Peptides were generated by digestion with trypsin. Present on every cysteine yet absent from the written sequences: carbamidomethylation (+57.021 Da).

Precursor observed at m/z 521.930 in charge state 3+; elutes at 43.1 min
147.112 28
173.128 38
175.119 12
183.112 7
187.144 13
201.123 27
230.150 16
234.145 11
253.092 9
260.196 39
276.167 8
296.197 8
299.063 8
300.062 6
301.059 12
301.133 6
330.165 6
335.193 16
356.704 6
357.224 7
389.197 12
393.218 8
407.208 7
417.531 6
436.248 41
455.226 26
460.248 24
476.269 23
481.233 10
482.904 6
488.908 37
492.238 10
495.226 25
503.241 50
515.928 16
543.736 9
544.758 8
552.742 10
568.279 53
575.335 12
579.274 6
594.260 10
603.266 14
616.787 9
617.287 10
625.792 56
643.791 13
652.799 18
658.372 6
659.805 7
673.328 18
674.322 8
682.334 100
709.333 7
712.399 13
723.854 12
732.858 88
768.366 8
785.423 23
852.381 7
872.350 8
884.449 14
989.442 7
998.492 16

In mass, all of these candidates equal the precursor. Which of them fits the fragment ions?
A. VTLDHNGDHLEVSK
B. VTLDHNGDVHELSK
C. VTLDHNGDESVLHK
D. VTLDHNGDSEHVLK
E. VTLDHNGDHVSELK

E
How many b and y ions match? 16 for A, 15 for B, 12 for C, 15 for D and 19 for E.

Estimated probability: 99%
Annotation:
| m/z | ion |
|---|---|
| 147.112 | y_1 |
| 173.128 | a_2 |
| 183.112 | b_2-H2O |
| 201.123 | b_2 |
| 253.092 | DH internal |
| 260.196 | y_2 |
| 296.197 | b_3-H2O |
| 330.165 | TLD internal |
| 356.704 | y_6 2+ |
| 417.531 | y_11 3+ |
| 455.226 | y_12 3+ |
| 476.269 | y_4 |
| 488.908 | y_13 3+ |
| 495.226 | b_9 2+ |
| 515.928 | prec-H2O 3+ |
| 544.758 | b_10 2+ |
| 568.279 | y_10 2+ |
| 575.335 | y_5 |
| 579.274 | b_11-H2O 2+ |
| 616.787 | y_11-H2O 2+ |
| 617.287 | y_11-NH3 2+ |
| 625.792 | y_11 2+ |
| 643.791 | b_12-H2O 2+ |
| 652.799 | b_12 2+ |
| 673.328 | y_12-H2O 2+ |
| 682.334 | y_12 2+ |
| 709.333 | b_13 2+ |
| 712.399 | y_6 |
| 723.854 | y_13-H2O 2+ |
| 732.858 | y_13 2+ |
| 852.381 | b_8 |
| 884.449 | y_8 |
| 989.442 | b_9 |
| 998.492 | y_9 |